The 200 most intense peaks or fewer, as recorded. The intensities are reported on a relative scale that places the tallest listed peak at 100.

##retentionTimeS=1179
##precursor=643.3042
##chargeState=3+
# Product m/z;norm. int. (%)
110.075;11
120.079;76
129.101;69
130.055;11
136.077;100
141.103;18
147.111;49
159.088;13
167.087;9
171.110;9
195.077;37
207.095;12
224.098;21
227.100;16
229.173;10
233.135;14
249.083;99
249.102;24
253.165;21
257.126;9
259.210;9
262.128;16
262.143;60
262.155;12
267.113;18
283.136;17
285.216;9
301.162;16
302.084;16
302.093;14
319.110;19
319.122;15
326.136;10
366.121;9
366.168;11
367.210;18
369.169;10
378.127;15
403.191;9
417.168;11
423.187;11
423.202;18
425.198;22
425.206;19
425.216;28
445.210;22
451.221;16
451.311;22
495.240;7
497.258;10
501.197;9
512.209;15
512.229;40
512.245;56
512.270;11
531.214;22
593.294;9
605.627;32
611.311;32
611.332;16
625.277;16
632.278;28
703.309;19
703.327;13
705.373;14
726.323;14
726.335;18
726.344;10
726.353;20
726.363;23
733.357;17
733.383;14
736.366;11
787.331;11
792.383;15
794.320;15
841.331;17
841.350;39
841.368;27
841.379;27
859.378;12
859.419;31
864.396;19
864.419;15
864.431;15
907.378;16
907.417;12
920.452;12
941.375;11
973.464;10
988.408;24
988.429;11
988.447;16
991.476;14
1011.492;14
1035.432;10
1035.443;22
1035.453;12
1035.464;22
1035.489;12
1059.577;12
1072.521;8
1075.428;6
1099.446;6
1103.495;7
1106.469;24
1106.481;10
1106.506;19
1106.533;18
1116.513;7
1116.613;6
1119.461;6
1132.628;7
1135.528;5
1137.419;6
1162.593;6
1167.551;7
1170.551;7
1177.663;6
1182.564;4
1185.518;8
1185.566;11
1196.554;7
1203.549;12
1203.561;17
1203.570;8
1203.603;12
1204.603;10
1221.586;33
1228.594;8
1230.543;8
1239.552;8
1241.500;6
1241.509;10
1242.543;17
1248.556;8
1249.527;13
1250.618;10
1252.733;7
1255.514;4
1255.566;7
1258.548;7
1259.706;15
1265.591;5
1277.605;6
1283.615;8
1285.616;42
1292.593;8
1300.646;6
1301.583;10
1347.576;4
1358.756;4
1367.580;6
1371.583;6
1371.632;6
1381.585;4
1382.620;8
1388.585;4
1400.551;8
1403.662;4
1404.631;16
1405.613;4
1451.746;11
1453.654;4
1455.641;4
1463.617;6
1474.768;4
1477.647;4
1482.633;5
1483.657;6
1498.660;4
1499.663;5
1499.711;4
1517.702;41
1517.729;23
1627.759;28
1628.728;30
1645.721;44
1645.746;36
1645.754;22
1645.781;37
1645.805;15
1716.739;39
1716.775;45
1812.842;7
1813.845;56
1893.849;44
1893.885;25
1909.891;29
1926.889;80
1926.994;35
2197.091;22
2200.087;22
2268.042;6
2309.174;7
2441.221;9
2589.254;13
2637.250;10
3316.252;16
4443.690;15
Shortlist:
- NPAQIREMFDDVSYDK (0.99)
Precursor mass error: +6.5 ppm | Explained intensity: 27% | Cleavages seen: 15 of 15 | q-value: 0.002 | Species: Homo sapiens
Assigned peaks: 147.111 (y1) | 262.143 (y2) | 425.206 (y3) | 512.229 (y4) | 611.311 (y5) | 726.335 (y6) | 841.350 (y7) | 988.408 (y8) | 1119.461 (y9) | 1248.556 (y10) | 1404.631 (y11) | 1517.702 (y12) | 1645.754 (y13) | 1716.775 (y14) | 1813.845 (y15) | 907.417 (y15^2+) | 283.136 (b3) | 129.101 (y1-18) | 593.294 (y5-18) | 1230.543 (y10-18) | 1499.663 (y12-18) | 1627.759 (y13-18) | 1628.728 (y13-17) | 195.077 (b2-17) | 792.383 (b7-17) | 1185.518 (b10-17) | 378.127 (int FDD) | 417.168 (int DDVS) | 120.079 (immonium F) | 136.077 (immonium Y) | 1405.613 (y11 isotope)

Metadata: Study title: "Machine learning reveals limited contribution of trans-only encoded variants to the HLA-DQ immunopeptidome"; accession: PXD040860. Sample: Homo sapiens. Sample details: run type: fraction series; strain: IHW09004; material: HLA-homozygous B lymphoblastoid cells; medium: RPMI with 15% fetal bovine serum and sodium pyruvate; extract: HLA-DQ-bound peptides (SPVL3 antibody affinity eluate); fraction: RP-HPLC fraction 23. Undigested sample; no protease applied. What were the spectra measured on? TripleTOF 5600.